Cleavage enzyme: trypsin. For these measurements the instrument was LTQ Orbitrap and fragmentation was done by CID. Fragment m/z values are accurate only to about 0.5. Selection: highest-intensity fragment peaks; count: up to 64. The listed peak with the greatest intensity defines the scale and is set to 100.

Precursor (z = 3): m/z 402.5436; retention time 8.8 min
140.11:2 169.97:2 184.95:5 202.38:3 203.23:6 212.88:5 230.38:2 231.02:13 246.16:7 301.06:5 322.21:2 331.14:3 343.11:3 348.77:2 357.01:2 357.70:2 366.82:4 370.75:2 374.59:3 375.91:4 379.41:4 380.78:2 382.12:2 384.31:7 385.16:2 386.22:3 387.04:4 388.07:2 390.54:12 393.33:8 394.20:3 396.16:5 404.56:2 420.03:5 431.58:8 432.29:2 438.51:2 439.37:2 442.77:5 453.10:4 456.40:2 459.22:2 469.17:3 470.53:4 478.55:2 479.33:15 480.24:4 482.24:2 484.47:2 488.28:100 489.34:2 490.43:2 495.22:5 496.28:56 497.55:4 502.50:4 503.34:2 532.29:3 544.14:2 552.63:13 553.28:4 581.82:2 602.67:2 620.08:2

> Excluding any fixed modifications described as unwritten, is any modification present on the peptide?
No modification to report.

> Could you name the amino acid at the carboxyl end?
Residue: lysine (K).

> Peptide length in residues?
It contains 11 residues.

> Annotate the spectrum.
{"231.02": "b2", "479.33": "y9-H2O++", "488.28": "y9++"}

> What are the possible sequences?
ETVDVLEAAMK
Confidence in the match: 85%

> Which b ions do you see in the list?
b2.

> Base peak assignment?
m/z 488.28: y9++, the last 9 residues (VDVLEAAMK), charge 2+.

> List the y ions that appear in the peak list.
y9.